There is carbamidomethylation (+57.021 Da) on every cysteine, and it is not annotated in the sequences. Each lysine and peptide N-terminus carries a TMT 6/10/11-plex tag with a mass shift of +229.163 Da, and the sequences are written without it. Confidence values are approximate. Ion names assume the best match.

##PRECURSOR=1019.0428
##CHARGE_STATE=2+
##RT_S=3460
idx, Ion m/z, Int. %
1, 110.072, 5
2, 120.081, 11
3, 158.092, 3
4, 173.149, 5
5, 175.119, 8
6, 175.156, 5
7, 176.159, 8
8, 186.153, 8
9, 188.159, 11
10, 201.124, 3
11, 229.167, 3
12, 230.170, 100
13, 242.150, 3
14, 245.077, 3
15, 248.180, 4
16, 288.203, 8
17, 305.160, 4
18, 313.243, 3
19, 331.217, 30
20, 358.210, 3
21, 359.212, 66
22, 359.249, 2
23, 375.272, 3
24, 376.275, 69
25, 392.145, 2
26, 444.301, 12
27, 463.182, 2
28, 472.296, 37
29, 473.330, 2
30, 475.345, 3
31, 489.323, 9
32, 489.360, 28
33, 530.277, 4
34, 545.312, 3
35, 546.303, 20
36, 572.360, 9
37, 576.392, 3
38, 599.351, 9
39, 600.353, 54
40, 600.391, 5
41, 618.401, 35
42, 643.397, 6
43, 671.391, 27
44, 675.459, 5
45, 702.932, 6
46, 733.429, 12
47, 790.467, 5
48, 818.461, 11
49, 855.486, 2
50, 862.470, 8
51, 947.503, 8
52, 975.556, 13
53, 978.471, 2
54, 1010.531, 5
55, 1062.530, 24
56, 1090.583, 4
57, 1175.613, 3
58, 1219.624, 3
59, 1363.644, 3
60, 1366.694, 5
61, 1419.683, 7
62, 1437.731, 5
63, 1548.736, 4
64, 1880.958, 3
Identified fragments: 376.275 [y1 +K], 489.360 [y2 +I], 618.401 [y3 +E], 733.429 [y4 +D], 862.470 [y5 +E], 975.556 [y6 +I], 1090.583 [y7 +N(deam)], 1219.624 [y8 +E], 1366.694 [y9 +F], 1437.731 [y10 +A], 359.212 [b1 +E], 472.296 [b2 +L], 600.353 [b3 +Q], 671.391 [b4 +A], 818.461 [b5 +F], 947.503 [b6 +E], 1062.530 [b7 +N(deam)], 1175.613 [b8 +I], 1419.683 [b10 +ED], 1548.736 [b11 +E], 359.249 [y1-NH3], 600.391 [y3-H2O], 331.217 [a1], 444.301 [a2], 572.360 [a3], 643.397 [a4], 790.467 [a5], 1010.531 [prec-NH3^2], 242.150 [LQ internal], 245.077 [EN(deam) internal], 392.145 [FEN(deam) internal], 463.182 [AFEN(deam) internal], 120.081 [Imm-F], 230.170 [tag ion]
Peptide call: ELQAFEN(deam)IEDEIK
Reliability: secure
Mods: deamidation on N7 | Chemical formula: C85[13C]8H147N17[15N]2O31 | Theoretical neutral mass: 2036.0719 Da | Precursor error: -0.4 ppm | Cleavages seen: 12 of 12 | Taxon: Mus musculus | Neutral mass: 2036.071 Da | Residues whose order the peaks leave open: none

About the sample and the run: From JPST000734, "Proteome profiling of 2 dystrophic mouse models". Taxon: Mus musculus. Conditions of this sample: strain: C57BL/6 background; material: tibialis anterior muscle; health: mixed: healthy and Duchenne muscular dystrophy models; time: 16 weeks of age; multiplexed genotypes: wild type, mdx, mdx52 (3 mice each); fraction: IEF fraction 07. The proteins had been digested by trypsin. Setup: Q Exactive, HCD.